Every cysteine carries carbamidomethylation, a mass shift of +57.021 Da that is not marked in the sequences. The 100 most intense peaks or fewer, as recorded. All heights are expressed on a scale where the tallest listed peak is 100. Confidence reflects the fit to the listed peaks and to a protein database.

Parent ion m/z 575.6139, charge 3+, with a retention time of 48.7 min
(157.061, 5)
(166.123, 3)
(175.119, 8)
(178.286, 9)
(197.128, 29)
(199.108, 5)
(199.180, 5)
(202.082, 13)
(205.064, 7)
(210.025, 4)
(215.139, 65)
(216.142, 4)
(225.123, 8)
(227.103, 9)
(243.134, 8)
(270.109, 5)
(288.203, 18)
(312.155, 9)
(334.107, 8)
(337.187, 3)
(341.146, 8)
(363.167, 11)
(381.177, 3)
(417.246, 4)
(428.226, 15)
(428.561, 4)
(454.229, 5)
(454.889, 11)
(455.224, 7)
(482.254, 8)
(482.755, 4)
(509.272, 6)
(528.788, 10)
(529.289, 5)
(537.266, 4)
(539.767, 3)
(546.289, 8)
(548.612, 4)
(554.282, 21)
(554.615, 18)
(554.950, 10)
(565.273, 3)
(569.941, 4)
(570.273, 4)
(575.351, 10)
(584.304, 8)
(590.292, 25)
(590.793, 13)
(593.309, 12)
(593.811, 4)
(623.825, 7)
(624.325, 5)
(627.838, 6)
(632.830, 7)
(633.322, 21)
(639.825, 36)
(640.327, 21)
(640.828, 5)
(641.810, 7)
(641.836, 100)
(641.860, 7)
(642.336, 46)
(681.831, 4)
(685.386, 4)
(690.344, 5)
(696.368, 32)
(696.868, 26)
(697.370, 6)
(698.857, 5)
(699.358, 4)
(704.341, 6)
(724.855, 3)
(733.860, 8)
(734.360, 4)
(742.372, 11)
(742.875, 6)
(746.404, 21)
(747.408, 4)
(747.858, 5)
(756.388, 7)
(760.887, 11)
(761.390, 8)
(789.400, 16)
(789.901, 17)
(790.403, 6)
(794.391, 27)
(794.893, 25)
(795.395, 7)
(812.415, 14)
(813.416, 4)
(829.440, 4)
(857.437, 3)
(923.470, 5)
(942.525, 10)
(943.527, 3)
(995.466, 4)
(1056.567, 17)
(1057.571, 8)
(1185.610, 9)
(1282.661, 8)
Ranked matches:
1. M[Oxidation]GEIVTDRLEENFR	almost certain
Modifications: oxidation on M1 | Molecular formula: C72H117N21O26S | Precursor mass error: -0.0 ppm | Cleavages seen: 9 of 13 | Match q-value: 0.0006 | Source protein: DNA topoisomerase 1 (topA, P06612) | Neutral mass: 1723.820 Da | Residues the ladder does not order: R8-E10, E11-F13
Annotated peaks:
175.119,y1
565.273,y4
482.254,y7 2+
539.767,y8 2+
590.292,y9 2+
639.825,y10 2+
696.368,y11 2+
760.887,y12 2+
789.400,y13 2+
205.064,b2
334.107,b3
270.109,b3-CH4SO
554.282,precursor-CH4SO 3+
569.941,precursor-NH3 3+
482.755,y7 2+ 13C
554.615,precursor-CH4SO 3+ 13C
554.950,precursor-CH4SO 3+ 13C2
570.273,precursor-NH3 3+ 13C
590.793,y9 2+ 13C
640.327,y10 2+ 13C
640.828,y10 2+ 13C2
696.868,y11 2+ 13C
697.370,y11 2+ 13C2
761.390,y12 2+ 13C
789.901,y13 2+ 13C
790.403,y13 2+ 13C2

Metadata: The sample is from Escherichia coli. Recorded for this sample: run type: fraction series; strain: K12; material: affinity pull-down eluate from cell lysate; genotype: SPA-tagged rpoB; treatment: anti-FLAG pull-down, bait RpoB; extract: sulfo-SDA crosslinked tryptic peptides, peptide size exclusion fraction; fraction: SEC fraction 10. Proteins were digested with trypsin. Source instrument: Orbitrap Fusion Lumos.